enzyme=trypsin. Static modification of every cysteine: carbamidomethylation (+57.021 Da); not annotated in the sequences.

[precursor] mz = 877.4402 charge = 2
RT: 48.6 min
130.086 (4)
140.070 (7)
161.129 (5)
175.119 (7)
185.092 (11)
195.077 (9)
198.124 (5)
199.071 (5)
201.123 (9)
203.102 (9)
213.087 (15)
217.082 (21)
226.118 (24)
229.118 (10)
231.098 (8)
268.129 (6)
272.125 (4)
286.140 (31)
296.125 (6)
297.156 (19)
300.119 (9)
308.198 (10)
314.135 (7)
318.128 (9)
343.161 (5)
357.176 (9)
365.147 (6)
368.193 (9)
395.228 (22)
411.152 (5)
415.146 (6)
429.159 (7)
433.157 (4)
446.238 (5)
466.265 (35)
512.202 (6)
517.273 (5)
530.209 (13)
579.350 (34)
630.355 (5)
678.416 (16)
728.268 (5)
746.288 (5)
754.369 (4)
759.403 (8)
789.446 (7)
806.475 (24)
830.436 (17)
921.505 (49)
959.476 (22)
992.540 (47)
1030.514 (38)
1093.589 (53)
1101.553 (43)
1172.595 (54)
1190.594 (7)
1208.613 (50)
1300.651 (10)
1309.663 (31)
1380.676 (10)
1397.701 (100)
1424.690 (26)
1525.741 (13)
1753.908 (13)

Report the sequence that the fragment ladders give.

Precursor: m/z 877.4402; charge: 2+; neutral mass: 1752.866 Da.

Series: y; read from: C-terminus; start: water plus a proton (19.018):
y1 175.119: +156.101 = R
y? 446.238: +271.119 = possibly D + R (order not shown)
y? 517.273: +71.035 = A
y? 630.355: +113.082 = L/I
y? 759.403: +129.048 = E
y? 830.436: +71.033 = A
y? 959.476: +129.040 = E
y? 1030.514: +71.038 = A
y? 1101.553: +71.039 = A
y? 1172.595: +71.042 = A
y? 1300.651: +128.056 = Q
y? 1397.701: +97.050 = P
Last y -> MH+ (whole peptide): 356.17 = a stretch of undetermined residues

b series, read from the N-terminus, starting from a proton (1.007):
b2 229.118: +228.111 = possibly D + L/I, or E + V, or M + P (order not shown)
b3 286.140: +57.022 = G
b4 357.176: +71.036 = A

Partial sequence: <228.111>GAPQAAAEAELA<271.119>R. Leu and Ile weigh the same, so both are written L.

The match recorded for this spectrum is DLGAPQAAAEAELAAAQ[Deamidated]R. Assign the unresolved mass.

228.111 = DL (calculated 228.111)
271.119 = AAQ[Deamidated] (calculated 271.117)
Its calculated mass is 1752.864 Da, and the precursor gives 1752.866.

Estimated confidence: 98%
Fragment annotation: 175.119 = y(1) | 201.123 = a(2) | 226.118 = int GAP | 229.118 = b(2) | 268.129 = b(3)-18 | 272.125 = int AAE | 286.140 = b(3) | 297.156 = int APQ | 343.161 = int AAAE | 357.176 = b(4) | 368.193 = int APQA | 446.238 = y(4) | 517.273 = y(5) | 630.355 = y(6) | 754.369 = y(16)-18^2+ | 759.403 = y(7) | 830.436 = y(8) | 959.476 = y(9) | 1030.514 = y(10) | 1101.553 = y(11) | 1172.595 = y(12) | 1300.651 = y(13) | 1380.676 = y(14)-17 | 1397.701 = y(14)